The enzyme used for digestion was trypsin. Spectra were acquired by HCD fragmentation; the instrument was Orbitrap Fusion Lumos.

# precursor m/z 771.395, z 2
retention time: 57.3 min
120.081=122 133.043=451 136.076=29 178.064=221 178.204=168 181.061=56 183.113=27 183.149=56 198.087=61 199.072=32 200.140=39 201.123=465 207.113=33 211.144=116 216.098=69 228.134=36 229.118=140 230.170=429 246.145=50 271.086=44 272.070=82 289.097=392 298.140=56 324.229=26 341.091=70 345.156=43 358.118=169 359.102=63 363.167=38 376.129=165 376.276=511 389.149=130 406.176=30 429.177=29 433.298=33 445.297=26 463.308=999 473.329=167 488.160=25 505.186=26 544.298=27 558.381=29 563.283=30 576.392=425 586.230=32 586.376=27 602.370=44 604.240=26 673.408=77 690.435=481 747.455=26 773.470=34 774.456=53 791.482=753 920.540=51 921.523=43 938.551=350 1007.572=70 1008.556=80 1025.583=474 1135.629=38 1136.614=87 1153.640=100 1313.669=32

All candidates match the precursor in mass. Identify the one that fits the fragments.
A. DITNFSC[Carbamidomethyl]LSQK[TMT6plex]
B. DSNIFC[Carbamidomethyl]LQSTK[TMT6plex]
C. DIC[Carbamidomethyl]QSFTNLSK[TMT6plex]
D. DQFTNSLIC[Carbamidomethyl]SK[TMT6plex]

Option C: DIC[Carbamidomethyl]QSFTNLSK[TMT6plex].

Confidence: 0.99
Fragment assignments: y2 463.308; y5 791.482; y1 376.276; y4 690.435; y7 1025.583; a2 201.123; imm(C(cam)) 133.043; whole tag 230.170; y3 576.392; internal-C[Carbamidomethyl]Q 289.097; y6 938.551; internal-C[Carbamidomethyl]QS-H2O 358.118; internal-C[Carbamidomethyl]QS 376.129; b2 229.118; b3 389.149; imm(F) 120.081; y8 1153.640; y8-NH3 1136.614; y7-NH3 1008.556; y4-NH3 673.408; y7-H2O 1007.572; internal-QS 216.098; internal-QS-H2O 198.087; y5-NH3 774.456; y6-H2O 920.540; y6-NH3 921.523; internal-QSF-H2O 345.156; internal-NL-CO 200.140; y8-H2O 1135.629; internal-QSF 363.167; internal-NL 228.134; y5-H2O 773.470; b5-H2O 586.230; y9 1313.669; y3-H2O 558.381; b5 604.240; y2-H2O 445.297